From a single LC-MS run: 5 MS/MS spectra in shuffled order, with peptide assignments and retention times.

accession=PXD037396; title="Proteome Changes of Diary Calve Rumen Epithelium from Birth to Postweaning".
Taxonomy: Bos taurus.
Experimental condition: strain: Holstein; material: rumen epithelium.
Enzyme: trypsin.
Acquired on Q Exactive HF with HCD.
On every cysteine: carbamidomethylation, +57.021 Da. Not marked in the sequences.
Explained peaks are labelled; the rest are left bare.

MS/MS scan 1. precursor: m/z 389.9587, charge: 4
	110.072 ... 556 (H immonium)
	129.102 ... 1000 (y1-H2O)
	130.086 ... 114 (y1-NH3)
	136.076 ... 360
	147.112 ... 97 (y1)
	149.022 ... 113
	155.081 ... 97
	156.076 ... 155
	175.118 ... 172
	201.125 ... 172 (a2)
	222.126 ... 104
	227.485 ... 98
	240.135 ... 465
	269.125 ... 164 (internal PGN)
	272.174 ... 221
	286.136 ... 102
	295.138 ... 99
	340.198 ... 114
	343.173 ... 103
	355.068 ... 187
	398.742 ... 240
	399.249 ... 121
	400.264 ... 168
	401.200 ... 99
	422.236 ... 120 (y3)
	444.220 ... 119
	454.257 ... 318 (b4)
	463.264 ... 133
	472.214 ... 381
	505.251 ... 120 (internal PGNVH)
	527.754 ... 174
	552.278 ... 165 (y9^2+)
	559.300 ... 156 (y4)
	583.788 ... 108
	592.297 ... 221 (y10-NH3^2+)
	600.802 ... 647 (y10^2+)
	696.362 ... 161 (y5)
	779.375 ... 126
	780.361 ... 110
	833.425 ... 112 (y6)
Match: VEKPGNVHHHFQK (secure, 99%)
RT: 7.4 min

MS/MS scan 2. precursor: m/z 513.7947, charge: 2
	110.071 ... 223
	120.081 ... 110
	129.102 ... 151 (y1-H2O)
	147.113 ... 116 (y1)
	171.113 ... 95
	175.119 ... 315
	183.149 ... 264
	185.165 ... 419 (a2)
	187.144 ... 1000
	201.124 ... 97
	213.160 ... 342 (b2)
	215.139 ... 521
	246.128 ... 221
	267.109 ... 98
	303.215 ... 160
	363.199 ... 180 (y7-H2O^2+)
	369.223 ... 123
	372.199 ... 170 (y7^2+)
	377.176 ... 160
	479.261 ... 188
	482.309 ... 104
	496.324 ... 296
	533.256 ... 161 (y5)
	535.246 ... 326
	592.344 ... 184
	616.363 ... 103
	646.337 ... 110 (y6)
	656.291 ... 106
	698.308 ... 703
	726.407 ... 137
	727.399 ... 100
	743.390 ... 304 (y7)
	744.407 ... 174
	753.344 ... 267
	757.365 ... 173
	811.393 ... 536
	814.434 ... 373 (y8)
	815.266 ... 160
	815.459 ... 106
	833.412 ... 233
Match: IVAPISDSPK (secure, 99%)
RT: 20.2 min

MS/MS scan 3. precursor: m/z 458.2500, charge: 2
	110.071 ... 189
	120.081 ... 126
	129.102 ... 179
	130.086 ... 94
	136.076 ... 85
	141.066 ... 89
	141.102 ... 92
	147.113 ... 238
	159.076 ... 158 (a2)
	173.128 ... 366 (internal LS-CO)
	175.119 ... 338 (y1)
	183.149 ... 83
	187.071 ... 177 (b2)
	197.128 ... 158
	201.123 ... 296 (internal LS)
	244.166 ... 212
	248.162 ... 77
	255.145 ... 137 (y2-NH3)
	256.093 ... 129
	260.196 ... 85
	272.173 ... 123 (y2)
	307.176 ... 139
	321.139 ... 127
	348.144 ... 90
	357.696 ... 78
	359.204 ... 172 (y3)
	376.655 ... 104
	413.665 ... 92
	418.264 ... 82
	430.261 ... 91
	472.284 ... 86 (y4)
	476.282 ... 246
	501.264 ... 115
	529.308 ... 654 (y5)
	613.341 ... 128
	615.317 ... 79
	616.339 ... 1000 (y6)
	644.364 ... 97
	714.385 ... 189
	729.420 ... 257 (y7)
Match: ADLSGISPR (secure, 99%)
RT: 19.4 min

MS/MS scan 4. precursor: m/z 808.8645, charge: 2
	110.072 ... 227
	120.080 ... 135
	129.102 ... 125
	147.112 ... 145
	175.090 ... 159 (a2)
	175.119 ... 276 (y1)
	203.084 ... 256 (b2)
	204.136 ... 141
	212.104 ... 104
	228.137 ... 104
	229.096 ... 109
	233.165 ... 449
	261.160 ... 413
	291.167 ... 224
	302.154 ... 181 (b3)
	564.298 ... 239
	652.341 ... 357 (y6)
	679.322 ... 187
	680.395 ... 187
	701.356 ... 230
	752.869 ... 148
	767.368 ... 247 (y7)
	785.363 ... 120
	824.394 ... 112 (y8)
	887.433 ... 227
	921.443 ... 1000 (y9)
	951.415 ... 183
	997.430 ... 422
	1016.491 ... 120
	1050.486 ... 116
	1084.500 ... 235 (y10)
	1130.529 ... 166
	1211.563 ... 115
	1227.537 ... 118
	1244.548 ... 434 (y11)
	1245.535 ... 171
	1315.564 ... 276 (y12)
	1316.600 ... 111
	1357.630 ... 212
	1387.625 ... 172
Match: AMVACYPGN[Deamidated]GTGYVR (secure, 99%)
RT: 30.8 min

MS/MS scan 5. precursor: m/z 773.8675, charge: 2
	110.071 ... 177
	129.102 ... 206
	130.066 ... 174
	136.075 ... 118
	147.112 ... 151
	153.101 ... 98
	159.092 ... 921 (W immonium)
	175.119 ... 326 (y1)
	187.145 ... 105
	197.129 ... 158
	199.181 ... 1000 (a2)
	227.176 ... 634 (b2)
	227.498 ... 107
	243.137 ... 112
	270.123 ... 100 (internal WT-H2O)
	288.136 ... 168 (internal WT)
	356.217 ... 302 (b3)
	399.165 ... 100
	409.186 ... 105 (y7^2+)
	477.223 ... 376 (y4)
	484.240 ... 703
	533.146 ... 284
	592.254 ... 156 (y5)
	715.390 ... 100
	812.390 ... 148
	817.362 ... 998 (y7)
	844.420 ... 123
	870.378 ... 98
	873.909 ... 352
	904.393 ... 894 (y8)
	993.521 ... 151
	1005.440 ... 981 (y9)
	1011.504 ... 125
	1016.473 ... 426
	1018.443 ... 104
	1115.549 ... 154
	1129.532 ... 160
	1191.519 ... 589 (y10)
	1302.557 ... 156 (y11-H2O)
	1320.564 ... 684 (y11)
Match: LIEWTSPQN[Deamidated]MGNR (probable, 95%)
RT: 38.1 min